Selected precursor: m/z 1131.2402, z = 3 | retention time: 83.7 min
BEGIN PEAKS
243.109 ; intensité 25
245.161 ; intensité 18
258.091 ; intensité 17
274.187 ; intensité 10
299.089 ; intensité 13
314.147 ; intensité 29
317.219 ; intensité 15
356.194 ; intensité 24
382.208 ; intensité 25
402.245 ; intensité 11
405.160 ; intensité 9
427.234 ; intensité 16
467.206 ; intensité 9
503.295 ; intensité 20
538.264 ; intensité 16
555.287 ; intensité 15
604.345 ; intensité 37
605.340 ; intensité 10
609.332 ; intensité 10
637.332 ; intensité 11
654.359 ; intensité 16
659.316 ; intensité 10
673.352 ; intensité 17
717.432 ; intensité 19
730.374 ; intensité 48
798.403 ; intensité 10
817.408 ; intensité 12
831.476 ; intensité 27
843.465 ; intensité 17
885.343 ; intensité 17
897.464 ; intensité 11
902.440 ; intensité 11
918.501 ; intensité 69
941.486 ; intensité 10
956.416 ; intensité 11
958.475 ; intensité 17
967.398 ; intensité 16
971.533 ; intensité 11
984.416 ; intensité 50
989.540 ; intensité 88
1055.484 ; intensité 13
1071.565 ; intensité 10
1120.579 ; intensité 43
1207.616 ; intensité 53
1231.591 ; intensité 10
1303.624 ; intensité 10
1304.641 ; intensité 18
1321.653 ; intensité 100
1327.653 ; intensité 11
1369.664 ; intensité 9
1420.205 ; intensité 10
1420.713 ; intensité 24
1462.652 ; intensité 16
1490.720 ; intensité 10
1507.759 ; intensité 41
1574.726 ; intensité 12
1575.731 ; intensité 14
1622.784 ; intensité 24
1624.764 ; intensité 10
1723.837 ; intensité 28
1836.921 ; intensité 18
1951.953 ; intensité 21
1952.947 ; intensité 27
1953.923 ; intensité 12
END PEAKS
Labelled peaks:
- y2 +VR, 274.187
- y3 +Q, 402.245
- y4 +T, 503.295
- y5 +T, 604.345
- y6 +L, 717.432
- y7 +N, 831.476
- y8 +S, 918.501
- y9 +A, 989.540
- y10 +M, 1120.579
- y11 +S, 1207.616
- y12 +N, 1321.653
- y13 +V, 1420.713
- y14 +S, 1507.759
- y15 +D, 1622.784
- y16 +T, 1723.837
- y17 +L, 1836.921
- y18 +D, 1951.953
- y26(2+), 1369.664
- b4, 356.194
- b5 +A, 427.234
- b6 +Q, 555.287
- b7 +V, 654.359
- b9 +SG, 798.403
- b10 +V, 897.464
- y9-18, 971.533
- y12-18, 1303.624
- y12-17, 1304.641
- y14-17, 1490.720
- b6-17, 538.264
- b7-17, 637.332
- int GGQ, 243.109
- int GGQA, 314.147
- y18 iso1, 1952.947
Ranking: {"LGGQAQVSGVAGTWKDLTDSVNSMASNLTTQVR": "99%"}
Theoretical neutral mass: 3390.6838 Da
Error: +4.4 ppm
Share of listed intensity explained: 65%
Bond coverage: 23 of 32
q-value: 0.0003
Protein: histidine kinase (SAMN04488557_1675, A0A1I7NDD5)
Neutral mass: 3390.699 Da
Stretches of unproven order: L1-Q4, S8-G9, A11-K15, V32-R33

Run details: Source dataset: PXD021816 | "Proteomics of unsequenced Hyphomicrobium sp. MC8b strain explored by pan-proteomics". Organism(s): Hyphomicrobium sp. MC8b. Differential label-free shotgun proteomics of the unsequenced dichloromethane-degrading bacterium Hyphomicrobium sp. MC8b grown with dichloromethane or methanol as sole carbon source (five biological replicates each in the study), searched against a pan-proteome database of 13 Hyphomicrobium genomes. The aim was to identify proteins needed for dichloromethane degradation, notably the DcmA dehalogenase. Recorded for this sample: strain: MC8b; material: cells; medium: mineral minimal medium; time: exponential phase; genome: PRJEB40967. Digestion enzyme: trypsin. Measured on Q Exactive HF.